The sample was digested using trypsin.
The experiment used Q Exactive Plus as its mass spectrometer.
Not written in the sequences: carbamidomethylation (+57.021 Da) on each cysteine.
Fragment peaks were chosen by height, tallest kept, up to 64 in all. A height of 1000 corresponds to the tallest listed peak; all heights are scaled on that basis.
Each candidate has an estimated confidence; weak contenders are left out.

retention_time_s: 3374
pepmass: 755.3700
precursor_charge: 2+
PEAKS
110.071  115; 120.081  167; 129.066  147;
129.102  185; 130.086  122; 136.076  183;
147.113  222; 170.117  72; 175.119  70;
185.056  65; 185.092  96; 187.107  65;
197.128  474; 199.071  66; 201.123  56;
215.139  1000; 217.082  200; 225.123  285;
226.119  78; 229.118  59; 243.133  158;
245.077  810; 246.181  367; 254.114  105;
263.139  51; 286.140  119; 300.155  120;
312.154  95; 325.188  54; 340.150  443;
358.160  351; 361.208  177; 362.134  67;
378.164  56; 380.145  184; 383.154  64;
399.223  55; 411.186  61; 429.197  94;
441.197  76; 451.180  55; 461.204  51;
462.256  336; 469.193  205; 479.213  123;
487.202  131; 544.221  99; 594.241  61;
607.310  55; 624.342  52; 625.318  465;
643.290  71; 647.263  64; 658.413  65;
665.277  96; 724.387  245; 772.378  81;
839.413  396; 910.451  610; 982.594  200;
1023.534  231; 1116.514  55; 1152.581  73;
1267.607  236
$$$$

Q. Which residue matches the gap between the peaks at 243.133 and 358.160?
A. Subtraction gives 115.027, which matches the residue mass of aspartate (D) (115.027).

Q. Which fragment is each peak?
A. 147.113 is y1, 246.181 is y2, 361.208 is y3, 462.256 is y4, 625.318 is y5, 724.387 is y6, 839.413 is y7, 910.451 is y8, 1023.534 is y9, 1152.581 is y10, 1267.607 is y11, 243.133 is b2, 358.160 is b3, 487.202 is b4, 129.102 is y1-H2O, 130.086 is y1-NH3, 607.310 is y5-H2O, 225.123 is b2-H2O, 340.150 is b3-H2O, 469.193 is b4-H2O, 215.139 is a2, 199.071 is TD-H2O internal, 201.123 is ID-CO internal, 217.082 is TD internal, 229.118 is ID internal, 245.077 is DE internal, 263.139 is VY internal, 286.140 is ADV internal, 300.155 is LAD internal, 362.134 is YTD-H2O internal, 378.164 is DVY internal, 380.145 is YTD internal, 399.223 is LADV internal, 429.197 is DELA internal, 479.213 is DVYT internal, 136.076 is imm Y

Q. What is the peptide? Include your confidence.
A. EIDELADVYTDVK
P(correct): 0.99

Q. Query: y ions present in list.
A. y1, y2, y3, y4, y5, y6, y7, y8, y9, y10 and y11.

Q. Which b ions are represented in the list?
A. b2, b3 and b4.